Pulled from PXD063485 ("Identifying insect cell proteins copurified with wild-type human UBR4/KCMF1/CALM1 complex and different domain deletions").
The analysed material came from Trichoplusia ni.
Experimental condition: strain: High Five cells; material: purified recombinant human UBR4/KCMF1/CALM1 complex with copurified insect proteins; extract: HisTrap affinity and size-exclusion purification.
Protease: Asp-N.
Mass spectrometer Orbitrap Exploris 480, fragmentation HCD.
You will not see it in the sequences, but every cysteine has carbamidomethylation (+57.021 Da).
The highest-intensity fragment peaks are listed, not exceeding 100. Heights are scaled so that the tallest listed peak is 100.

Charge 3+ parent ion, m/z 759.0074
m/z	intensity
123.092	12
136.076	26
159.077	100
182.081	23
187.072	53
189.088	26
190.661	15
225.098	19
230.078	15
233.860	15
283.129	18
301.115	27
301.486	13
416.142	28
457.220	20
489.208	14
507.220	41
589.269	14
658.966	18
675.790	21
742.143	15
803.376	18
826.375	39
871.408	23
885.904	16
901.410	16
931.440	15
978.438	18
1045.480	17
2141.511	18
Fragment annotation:
136.076: immonium Y
159.077: a2
182.081: y1
187.072: b2
189.088: internal ST
225.098: internal HS
230.078: internal ND
283.129: y2
301.115: b3
416.142: b4
457.220: internal YGVH
489.208: y4-H2O
507.220: y4
675.790: b11++
826.375: y7
978.438: b8
Putative peptide: DANDMFRKNEEVYGVHSTY (very high, 99%)
Modified residues: none | Chemical formula: C98H143N27O34S | Bond coverage: 9 of 18 | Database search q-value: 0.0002 | Taxon: Trichoplusia ni